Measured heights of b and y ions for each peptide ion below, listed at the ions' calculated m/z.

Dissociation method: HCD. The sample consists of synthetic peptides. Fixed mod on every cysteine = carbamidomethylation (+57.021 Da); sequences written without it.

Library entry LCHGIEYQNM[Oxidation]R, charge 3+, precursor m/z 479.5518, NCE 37
175.119 100 y1
206.094 8 b3++
274.122 9 b2
322.154 14 y2
364.163 8 y5++
411.181 37 b3
436.197 99 y3
468.202 96 b4
564.256 58 y4
581.286 58 b5
710.329 59 b6
727.319 23 y5

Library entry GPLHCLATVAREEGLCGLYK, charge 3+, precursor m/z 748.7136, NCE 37
147.113 100 y1
155.081 73 b2
268.166 10 b3
310.176 100 y2
405.224 32 b4
423.260 8 y3
470.234 12 y8++
480.282 12 y4
565.255 26 b5
640.312 16 y5
678.339 19 b6
717.862 12 b13++
746.372 37 b14++
783.901 13 y14++
802.914 25 b15++
810.418 12 y7
840.443 21 y15++
911.440 34 b17++
920.458 49 y16++
988.988 28 y17++
1224.604 11 y10

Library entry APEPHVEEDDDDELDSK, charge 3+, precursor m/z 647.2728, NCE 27
147.113 6 y1
169.097 26 b2
234.145 50 y2
266.629 2 b5++
298.140 14 b3
316.164 4 b6++
349.172 19 y3
353.666 1 y6++
380.685 14 b7++
411.180 2 y7++
445.206 12 b8++
462.256 18 y4
468.693 2 y8++
502.720 13 b9++
526.207 2 y9++
532.251 14 b5
560.233 10 b10++
590.728 1 y10++
591.298 21 y5
617.747 12 b11++
631.320 9 b6
655.249 3 y11++
675.260 13 b12++
704.784 8 y12++
706.325 30 y6
739.781 9 b13++
760.362 6 b7
773.313 30 y13++
796.323 1 b14++
821.352 29 y7
821.839 100 y14++
853.837 7 b15++
886.361 32 y15++
889.405 5 b8
934.887 57 y16++
936.379 22 y8
1004.432 4 b9
1051.406 20 y9
1119.459 3 b10
1180.449 20 y10
1234.486 3 b11
1309.491 15 y11
1349.513 2 b12
1408.560 6 y12
1478.555 1 b13

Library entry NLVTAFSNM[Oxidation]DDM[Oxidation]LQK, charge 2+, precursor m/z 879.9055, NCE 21
147.113 22 y1
228.134 64 b2
275.171 16 y2
327.203 100 b3
388.255 15 y3
428.250 38 b4
499.287 28 b5
535.291 9 y4
557.231 1 y9++
630.765 10 y10++
646.356 33 b6
650.318 8 y5
666.284 8 y11++
716.808 39 y12++
733.388 13 b7
765.345 14 y6
766.342 64 y13++
822.884 5 y14++
912.380 12 y7
994.466 5 b9
1026.423 31 y8
1109.493 2 b10
1113.455 78 y9
1224.520 3 b11
1260.524 71 y10
1331.561 36 y11
1371.556 5 b12
1432.608 85 y12
1484.640 6 b13
1531.677 12 y13
1612.698 10 b14

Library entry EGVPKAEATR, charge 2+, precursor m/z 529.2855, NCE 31
175.119 4 y1
187.071 19 b2
276.167 1 y2
286.140 5 b3
338.193 5 y6++
347.204 4 y3
383.193 1 b4
386.719 100 y7++
436.253 4 y8++
464.764 6 y9++
476.246 6 y4
547.283 26 y5
582.325 1 b6
675.378 9 y6
711.367 1 b7
772.431 64 y7
871.500 1 y8
883.452 1 b9
928.521 1 y9

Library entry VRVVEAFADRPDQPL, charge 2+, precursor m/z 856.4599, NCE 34
132.102 1 y1
229.155 12 y2
256.177 6 b2
355.245 1 b3
357.213 1 y3
454.314 1 b4
569.293 2 y5
572.317 8 b10++
583.356 7 b5
654.393 3 b6
678.357 100 b12++
725.394 13 y6
742.386 12 b13++
790.913 2 b14++
801.462 4 b7
806.926 2 y14++
840.421 2 y7
872.499 3 b8
911.458 3 y8
987.526 18 b9
1058.526 5 y9
1129.564 8 y10
1143.627 1 b10
1258.606 6 y11
1355.707 1 b12
1357.675 6 y12
1456.743 7 y13

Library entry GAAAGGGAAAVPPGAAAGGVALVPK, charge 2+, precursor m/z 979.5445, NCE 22
244.166 6 y2
343.234 2 y3
385.183 3 b6
442.204 2 b7
513.242 7 b8
584.279 11 b9
602.856 3 y14++
655.316 22 b10
754.384 75 b11
851.437 2 b12
1107.652 1 y13
1204.705 100 y14
1303.773 10 y15
1374.810 6 y16
1445.848 3 y17

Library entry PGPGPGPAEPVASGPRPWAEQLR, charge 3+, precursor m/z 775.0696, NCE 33
155.081 53 b2
175.119 33 y1
252.134 15 b3
309.156 35 b4
406.208 6 b5
684.363 10 y12++
782.423 100 y14++
846.944 17 y15++
882.463 25 y16++
899.473 9 y7
930.989 74 y17++
959.500 63 y18++
1008.026 67 y19++
1027.521 11 b12
1036.537 62 y20++
1075.045 22 b22++
1085.064 10 y21++

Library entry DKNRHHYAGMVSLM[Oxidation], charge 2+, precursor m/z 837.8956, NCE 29
166.053 53 y1
244.129 3 b2
279.137 26 y2
366.169 25 y3
465.238 13 y4
476.231 4 b7++
511.749 7 b8++
514.273 9 b4
540.260 15 b9++
605.780 60 b10++
651.332 23 b5
653.300 8 y6
655.315 100 b11++
698.831 65 b12++
716.335 7 y12++
724.337 13 y7
755.373 81 b13++
780.382 36 y13++
788.391 36 b6
887.400 11 y8
951.454 22 b7
1022.492 20 b8
1024.459 13 y9
1079.513 5 b9
1161.518 4 y10
1210.553 12 b10
1309.622 14 b11
1396.654 3 b12